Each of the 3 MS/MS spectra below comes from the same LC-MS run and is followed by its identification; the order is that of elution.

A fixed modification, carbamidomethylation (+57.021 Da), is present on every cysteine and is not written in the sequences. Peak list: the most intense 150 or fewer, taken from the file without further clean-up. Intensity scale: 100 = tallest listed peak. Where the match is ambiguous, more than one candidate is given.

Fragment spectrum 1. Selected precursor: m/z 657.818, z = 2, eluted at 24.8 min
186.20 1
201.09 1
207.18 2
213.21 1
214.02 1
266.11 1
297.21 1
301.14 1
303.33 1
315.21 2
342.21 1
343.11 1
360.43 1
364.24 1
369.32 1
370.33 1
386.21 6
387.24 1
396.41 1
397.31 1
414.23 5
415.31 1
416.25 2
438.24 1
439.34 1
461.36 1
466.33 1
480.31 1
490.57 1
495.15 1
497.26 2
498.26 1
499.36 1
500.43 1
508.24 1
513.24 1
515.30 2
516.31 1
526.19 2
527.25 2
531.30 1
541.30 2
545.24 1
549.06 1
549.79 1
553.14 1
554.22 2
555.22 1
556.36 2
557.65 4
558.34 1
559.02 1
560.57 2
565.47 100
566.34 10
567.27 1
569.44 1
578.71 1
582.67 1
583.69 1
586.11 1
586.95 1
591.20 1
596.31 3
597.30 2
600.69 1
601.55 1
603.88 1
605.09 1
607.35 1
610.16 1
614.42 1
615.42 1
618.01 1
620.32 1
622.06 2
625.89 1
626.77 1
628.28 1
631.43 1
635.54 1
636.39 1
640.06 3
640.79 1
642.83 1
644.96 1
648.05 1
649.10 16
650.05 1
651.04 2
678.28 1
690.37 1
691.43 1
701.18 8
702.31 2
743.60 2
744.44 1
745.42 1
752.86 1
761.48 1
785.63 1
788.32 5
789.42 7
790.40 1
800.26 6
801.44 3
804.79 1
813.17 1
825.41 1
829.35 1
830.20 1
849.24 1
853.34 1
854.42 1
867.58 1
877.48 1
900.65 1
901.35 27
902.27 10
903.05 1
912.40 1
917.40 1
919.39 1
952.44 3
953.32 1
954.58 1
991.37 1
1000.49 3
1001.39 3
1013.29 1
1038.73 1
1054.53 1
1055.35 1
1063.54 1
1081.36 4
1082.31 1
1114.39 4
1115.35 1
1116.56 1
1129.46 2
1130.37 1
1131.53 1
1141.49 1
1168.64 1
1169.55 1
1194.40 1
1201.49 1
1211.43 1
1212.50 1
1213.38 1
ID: LSNVTVM(ox)DYEK - 99%
Theoretical neutral mass: 1313.6173 Da
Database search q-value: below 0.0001
Identified fragments: 701.18 y5+ | 800.26 y6+ | 901.35 y7+ | 1000.49 y8+ | 1114.39 y9+ | 557.65 y9++ | 414.23 b4+ | 515.30 b5+ | 596.31 b6-H2O+ | 386.21 a4+ | 649.10 prec-H2O++ | 415.31 b4+ M+1 | 516.31 b5+ M+1 | 702.31 y5+ M+1 | 801.44 y6+ M+1 | 902.27 y7+ M+1 | 1115.35 y9+ M+1

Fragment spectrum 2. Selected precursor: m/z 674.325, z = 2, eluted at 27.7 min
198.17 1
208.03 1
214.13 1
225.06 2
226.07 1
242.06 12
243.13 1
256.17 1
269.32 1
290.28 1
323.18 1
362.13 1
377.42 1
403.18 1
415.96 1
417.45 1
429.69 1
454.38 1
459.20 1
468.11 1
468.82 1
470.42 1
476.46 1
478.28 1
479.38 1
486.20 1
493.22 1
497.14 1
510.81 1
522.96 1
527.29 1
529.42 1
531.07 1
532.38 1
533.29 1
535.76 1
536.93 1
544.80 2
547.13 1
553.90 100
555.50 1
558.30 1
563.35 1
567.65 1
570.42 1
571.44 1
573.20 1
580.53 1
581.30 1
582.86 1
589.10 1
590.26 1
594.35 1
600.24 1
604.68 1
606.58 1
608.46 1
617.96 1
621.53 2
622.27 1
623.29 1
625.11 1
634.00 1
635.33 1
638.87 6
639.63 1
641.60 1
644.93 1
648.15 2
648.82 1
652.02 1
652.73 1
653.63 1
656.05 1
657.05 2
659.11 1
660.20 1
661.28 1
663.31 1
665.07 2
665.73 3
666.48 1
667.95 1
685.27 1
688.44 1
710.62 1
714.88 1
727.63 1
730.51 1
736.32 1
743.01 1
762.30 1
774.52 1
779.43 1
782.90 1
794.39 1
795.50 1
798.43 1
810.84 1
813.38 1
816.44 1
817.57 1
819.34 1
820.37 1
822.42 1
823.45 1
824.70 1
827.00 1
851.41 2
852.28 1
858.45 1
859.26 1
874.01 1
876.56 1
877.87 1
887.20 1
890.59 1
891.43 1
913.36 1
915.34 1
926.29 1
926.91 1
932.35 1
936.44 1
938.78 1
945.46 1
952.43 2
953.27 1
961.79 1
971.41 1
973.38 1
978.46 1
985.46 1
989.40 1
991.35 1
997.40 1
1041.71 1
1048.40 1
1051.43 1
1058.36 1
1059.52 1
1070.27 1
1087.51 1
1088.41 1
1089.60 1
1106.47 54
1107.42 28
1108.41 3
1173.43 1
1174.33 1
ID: IQPGTGMMEIDR - 90%
Theoretical neutral mass: 1346.6323 Da
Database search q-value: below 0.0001
Identified fragments: 1106.47 y10+ | 553.90 y10++ | 242.06 b2+ | 544.80 y10-H2O++ | 225.06 b2-NH3+ | 1107.42 y10+ M+1

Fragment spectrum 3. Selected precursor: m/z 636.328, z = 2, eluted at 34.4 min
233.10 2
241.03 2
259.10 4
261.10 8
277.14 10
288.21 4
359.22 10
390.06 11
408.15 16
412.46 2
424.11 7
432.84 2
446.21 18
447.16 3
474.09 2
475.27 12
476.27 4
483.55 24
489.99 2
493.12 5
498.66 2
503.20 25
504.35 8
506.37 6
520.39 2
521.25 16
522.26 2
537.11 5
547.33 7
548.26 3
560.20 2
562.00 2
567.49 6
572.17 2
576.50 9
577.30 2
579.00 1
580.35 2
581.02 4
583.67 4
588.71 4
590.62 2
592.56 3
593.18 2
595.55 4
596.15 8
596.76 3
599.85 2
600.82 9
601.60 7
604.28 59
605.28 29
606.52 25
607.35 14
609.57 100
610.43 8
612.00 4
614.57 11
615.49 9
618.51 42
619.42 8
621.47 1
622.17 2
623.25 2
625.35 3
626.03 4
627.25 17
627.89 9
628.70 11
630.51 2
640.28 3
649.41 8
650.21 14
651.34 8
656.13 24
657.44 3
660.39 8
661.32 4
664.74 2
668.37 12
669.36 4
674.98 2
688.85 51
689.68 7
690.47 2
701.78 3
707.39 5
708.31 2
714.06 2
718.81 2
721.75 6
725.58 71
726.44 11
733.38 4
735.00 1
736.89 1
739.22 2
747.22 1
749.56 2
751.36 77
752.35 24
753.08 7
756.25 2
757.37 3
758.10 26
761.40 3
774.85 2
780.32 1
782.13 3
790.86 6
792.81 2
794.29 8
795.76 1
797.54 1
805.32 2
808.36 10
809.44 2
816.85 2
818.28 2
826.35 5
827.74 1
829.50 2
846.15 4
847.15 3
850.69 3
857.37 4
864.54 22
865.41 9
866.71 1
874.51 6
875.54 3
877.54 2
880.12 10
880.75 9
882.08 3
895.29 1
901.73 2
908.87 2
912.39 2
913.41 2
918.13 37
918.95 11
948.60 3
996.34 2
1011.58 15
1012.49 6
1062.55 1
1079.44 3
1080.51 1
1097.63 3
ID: EMFIFGTSALR - 99%
Theoretical neutral mass: 1270.6380 Da
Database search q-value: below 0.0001
Identified fragments: 288.21 y2+ | 359.22 y3+ | 446.21 y4+ | 547.33 y5+ | 604.28 y6+ | 751.36 y7+ | 864.54 y8+ | 1011.58 y9+ | 261.10 b2+ | 408.15 b3+ | 521.25 b4+ | 668.37 b5+ | 725.58 b6+ | 826.35 b7+ | 1097.63 b10+ | 733.38 y7-H2O+ | 390.06 b3-H2O+ | 503.20 b4-H2O+ | 650.21 b5-H2O+ | 707.39 b6-H2O+ | 808.36 b7-H2O+ | 1079.44 b10-H2O+ | 233.10 a2+ | 627.25 prec-H2O++ | 447.16 y4+ M+1 | 504.35 b4-H2O+ M+1 | 522.26 b4+ M+1 | 548.26 y5+ M+1 | 605.28 y6+ M+1 | 651.34 b5-H2O+ M+1 | 669.36 b5+ M+1 | 708.31 b6-H2O+ M+1 | 726.44 b6+ M+1 | 752.35 y7+ M+1 | 809.44 b7-H2O+ M+1 | 865.41 y8+ M+1 | 1012.49 y9+ M+1 | 1080.51 b10-H2O+ M+1

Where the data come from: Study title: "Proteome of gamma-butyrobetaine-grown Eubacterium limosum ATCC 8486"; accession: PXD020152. Sample origin: Eubacterium limosum. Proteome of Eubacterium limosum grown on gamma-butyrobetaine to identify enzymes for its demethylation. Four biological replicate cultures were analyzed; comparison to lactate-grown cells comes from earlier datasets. For digestion, trypsin was used. MS instrument: Orbitrap Fusion. Fragment tolerance: 0.5 m/z.